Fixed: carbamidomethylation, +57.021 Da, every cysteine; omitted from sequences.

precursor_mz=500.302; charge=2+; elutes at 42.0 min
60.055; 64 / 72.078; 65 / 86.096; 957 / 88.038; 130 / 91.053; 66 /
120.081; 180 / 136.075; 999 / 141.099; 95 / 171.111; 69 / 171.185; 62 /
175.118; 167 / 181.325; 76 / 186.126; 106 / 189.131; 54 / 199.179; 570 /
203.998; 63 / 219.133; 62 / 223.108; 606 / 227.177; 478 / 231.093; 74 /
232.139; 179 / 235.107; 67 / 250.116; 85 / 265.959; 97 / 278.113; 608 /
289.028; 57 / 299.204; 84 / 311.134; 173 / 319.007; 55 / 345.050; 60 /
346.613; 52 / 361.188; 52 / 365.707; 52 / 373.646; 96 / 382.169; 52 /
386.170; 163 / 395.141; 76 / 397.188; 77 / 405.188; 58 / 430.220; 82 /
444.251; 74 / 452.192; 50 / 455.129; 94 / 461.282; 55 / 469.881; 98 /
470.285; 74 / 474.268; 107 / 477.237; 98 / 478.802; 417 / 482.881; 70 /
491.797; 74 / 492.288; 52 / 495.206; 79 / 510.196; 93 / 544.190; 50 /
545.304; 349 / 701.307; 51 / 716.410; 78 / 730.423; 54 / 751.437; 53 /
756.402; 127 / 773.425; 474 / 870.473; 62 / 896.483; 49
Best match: ILGK(+43.01)ALEGR
Posterior probability: 0.90
PTMs: carbamylation on K4
Chemical formula: C43H78N14O13
Cleavages seen: 7 of 8
From protein: Aldo/keto reductase (HFX_1244, I3R3Z7)
Location: 67-75
Measured neutral mass: 998.589 Da
Order not shown by the fragments: none
Labelled peaks: 175.12 is y1, 232.14 is y2, 361.19 is y3, 474.27 is y4, 545.30 is y5, 716.41 is y6, 773.43 is y7, 227.18 is b2, 756.40 is y7-NH3, 751.44 is b7-NH3, 199.18 is a2, 491.80 is prec-NH3^2, 86.10 is imm. L/I

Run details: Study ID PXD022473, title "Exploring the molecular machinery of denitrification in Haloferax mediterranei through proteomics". The sample originates from Haloferax mediterranei ATCC 33500. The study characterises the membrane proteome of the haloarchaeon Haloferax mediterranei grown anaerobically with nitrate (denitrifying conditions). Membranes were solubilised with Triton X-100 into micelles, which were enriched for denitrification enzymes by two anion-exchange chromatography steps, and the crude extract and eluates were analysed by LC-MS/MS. Sample details: strain: R-4 (ATCC 33500); material: membrane fraction (detergent micelles); genotype: wild type; treatment: anaerobic with 50 mM nitrate (denitrifying); time: 6 days anaerobic incubation; medium: 20% salt water with 0.5% yeast extract; extract: Triton X-100 solubilised membrane proteins; method: reversed-phase peptide LC, positive ESI QTOF, Auto MS/MS. Proteolysis: trypsin. Fragmentation was done with CID.